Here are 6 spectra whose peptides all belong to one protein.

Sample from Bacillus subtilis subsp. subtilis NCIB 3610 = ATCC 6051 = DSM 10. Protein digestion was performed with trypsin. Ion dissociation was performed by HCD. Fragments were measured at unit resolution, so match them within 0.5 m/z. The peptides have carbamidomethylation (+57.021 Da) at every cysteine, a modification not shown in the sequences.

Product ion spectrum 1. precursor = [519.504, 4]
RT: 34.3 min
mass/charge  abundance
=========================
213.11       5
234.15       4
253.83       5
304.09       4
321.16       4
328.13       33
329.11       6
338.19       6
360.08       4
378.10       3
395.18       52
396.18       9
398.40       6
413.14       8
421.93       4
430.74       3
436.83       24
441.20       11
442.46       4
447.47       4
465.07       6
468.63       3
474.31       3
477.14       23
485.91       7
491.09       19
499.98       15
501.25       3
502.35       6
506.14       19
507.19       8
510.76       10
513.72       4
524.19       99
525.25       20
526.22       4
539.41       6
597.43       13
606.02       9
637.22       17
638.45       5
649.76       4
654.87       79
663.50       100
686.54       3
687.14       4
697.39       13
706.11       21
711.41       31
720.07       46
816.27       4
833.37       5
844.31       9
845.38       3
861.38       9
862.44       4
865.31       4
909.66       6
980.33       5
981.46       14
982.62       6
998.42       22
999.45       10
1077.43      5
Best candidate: QGYRENLHPDDLIEGYR, confident
Assigned peaks: y2 at 338.19; y3-17 at 378.10; y3 at 395.18; y3 M+1 at 396.18; a4 at 477.14; b8^2+ at 499.98; y4-18 at 506.14; y4 at 524.19; y4 M+1 at 525.25; b10^2+ at 606.02; y5 at 637.22; b11^2+ at 663.50; b12^2+ at 720.07; a7 at 833.37; b7-17 at 844.31; b7-17 M+1 at 845.38; b7 at 861.38; b7 M+1 at 862.44; y7 at 865.31; b8 at 998.42; b8 M+1 at 999.45

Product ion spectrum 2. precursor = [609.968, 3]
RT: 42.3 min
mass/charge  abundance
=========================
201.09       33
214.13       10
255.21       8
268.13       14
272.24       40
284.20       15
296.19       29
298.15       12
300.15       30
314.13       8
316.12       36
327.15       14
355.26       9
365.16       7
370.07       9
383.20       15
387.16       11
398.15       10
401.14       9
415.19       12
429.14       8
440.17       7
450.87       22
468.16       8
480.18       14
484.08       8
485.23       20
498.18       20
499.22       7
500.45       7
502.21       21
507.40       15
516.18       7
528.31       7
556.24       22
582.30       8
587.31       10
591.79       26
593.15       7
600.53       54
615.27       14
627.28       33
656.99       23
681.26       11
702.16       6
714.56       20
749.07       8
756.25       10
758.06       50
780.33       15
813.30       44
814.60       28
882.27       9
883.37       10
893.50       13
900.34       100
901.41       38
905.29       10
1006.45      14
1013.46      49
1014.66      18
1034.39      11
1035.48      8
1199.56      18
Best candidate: EALSDIWLSGEAASNHK, confident
Assigned peaks: b2 at 201.09; y8^3+ at 272.24; y2 at 284.20; b3-18 at 296.19; b3 at 314.13; b4-18 at 383.20; y3 at 398.15; b4 at 401.14; y9^2+ at 450.87; y4-17 at 468.16; y4 at 485.23; b5-18 or y10-18^2+ at 498.18; y10^2+ at 507.40; b5 at 516.18; y5 at 556.24; y11^2+ at 600.53; y6 at 627.28; y12^2+ at 656.99; y13^2+ at 714.56; y14-18^2+ at 749.07; y7 at 756.25; y14^2+ at 758.06; y8 at 813.30; y15^2+ at 814.60; y9-17 at 883.37; y9 at 900.34; y9 M+1 at 901.41; y10 at 1013.46; y11 at 1199.56

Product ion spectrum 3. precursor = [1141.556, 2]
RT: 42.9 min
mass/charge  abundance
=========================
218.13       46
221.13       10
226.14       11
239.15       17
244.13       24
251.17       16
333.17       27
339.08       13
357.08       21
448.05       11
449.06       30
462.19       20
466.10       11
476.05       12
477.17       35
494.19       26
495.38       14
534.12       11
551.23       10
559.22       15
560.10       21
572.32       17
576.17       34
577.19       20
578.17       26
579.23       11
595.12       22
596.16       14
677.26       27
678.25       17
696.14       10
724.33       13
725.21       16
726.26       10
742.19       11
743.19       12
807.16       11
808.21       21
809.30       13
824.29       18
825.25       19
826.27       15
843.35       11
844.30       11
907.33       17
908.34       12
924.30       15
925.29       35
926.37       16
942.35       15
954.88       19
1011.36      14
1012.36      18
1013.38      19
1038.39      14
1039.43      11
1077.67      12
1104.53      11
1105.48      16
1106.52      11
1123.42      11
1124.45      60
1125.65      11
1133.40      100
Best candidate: QDLHTFTVLSQSTFTNEDAK, confident
Assigned peaks: y2 at 218.13; b2 at 244.13; y3 at 333.17; b3-18 at 339.08; b3 at 357.08; y4 at 462.19; a4 at 466.10; b4-17 at 477.17; b4 at 494.19; y5 at 576.17; b5-17 at 578.17; b5-17 M+1 at 579.23; b5 at 595.12; y6 at 677.26; b6-18 at 724.33; b6-17 at 725.21; b6 at 742.19; y7 at 824.29; b7-18 at 825.25; b7 at 843.35; y8-18 at 907.33; b8-18 at 924.30; y8 at 925.29; y8 M+1 at 926.37; b8 at 942.35; y9 at 1012.36; b9-17 at 1038.39; b9-17 M+1 at 1039.43; y19^2+ at 1077.67; y10-17 at 1123.42; b10-18 at 1124.45; p-17^2+ at 1133.40

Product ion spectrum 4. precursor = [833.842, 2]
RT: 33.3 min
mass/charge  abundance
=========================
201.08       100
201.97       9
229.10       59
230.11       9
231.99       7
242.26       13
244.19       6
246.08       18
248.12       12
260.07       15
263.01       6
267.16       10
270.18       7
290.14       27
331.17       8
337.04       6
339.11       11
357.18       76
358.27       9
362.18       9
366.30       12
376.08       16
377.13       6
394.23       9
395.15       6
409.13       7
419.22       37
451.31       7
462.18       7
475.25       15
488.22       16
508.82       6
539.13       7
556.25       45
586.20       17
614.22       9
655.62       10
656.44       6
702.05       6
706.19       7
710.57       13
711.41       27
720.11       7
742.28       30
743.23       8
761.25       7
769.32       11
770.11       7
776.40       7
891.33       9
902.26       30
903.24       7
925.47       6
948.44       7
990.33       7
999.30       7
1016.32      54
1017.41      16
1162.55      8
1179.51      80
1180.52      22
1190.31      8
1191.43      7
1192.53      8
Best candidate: DLQMYNCWHEDR, confident
Assigned peaks: a2 at 201.08; b2 at 229.10; y2 at 290.14; b3-18 at 339.11; b3 at 357.18; b3 M+1 at 358.27; y3 at 419.22; b4 at 488.22; y7^2+ at 508.82; y4-17 at 539.13; y4 at 556.25; y5 at 742.28; y5 M+1 at 743.23; y11^2+ at 776.40; y6 at 902.26; y6 M+1 at 903.24; b7 at 925.47; y7-17 at 999.30; y7 at 1016.32; y7 M+1 at 1017.41; y8 at 1179.51; y8 M+1 at 1180.52

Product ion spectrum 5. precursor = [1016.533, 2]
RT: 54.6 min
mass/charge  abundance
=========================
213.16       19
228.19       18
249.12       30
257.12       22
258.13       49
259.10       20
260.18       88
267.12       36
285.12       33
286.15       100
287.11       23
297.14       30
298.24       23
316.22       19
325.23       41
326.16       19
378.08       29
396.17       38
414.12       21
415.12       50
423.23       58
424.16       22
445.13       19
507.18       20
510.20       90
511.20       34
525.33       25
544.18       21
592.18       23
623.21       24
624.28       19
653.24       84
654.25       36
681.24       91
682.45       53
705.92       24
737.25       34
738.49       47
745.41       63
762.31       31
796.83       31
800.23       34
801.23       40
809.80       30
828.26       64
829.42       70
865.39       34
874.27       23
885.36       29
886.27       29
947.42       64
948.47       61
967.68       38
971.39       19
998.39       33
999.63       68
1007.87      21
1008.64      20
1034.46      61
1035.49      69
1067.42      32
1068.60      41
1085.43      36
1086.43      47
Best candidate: VWEEHFGLSPINLSYLK, confident
Assigned peaks: a2 at 258.13; y2 at 260.18; b2 at 286.15; b3 at 415.12; y3 at 423.23; y3 M+1 at 424.16; y4 at 510.20; y4 M+1 at 511.20; b4 at 544.18; y5 at 623.21; b5 at 681.24; y6 at 737.25; b6 at 828.26; b7 at 885.36; y8 at 947.42; b8 at 998.39; y9 at 1034.46; b9-18 at 1067.42; b9 at 1085.43

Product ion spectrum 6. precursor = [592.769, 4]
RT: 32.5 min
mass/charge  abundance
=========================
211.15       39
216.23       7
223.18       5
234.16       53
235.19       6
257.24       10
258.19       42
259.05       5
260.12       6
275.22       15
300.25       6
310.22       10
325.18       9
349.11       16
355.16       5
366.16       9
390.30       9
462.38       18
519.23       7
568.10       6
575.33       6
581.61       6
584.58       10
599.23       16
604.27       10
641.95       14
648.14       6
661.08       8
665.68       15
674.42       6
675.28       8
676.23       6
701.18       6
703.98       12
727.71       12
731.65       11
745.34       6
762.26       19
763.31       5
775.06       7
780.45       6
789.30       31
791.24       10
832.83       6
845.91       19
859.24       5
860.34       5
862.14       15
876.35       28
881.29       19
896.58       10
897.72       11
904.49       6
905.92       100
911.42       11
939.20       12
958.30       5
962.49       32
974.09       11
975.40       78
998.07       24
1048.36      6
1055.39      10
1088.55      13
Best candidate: GMADAISYRGPDDEQYHIDSK, confident
Assigned peaks: y2-18 at 216.23; y2 at 234.16; b3 at 260.12; y5^2+ at 300.25; y3 at 349.11; y4 at 462.38; y5 at 599.23; y15^3+ at 604.27; y16^3+ at 641.95; b13^2+ at 675.28; y18^3+ at 703.98; y6-17 at 745.34; y6 at 762.26; y6 M+1 at 763.31; y13^2+ at 780.45; b8-18 at 791.24; y14^2+ at 862.14; b16-18^2+ at 876.35; y15-18^2+ at 896.58; y18^2+ at 1055.39

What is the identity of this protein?
Asparagine synthetase [glutamine-hydrolyzing] 2 (asnH, P42113).

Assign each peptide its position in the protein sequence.
GMADAISYRGPDDEQYHIDSK (25-45), EALSDIWLSGEAASNHK (179-195), QGYRENLHPDDLIEGYR (237-253), QDLHTFTVLSQSTFTNEDAK (291-310), VWEEHFGLSPINLSYLK (427-443), DLQMYNCWHEDR (463-474).

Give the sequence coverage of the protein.
Residues covered: 104; residues in the protein: 747; coverage: 14%.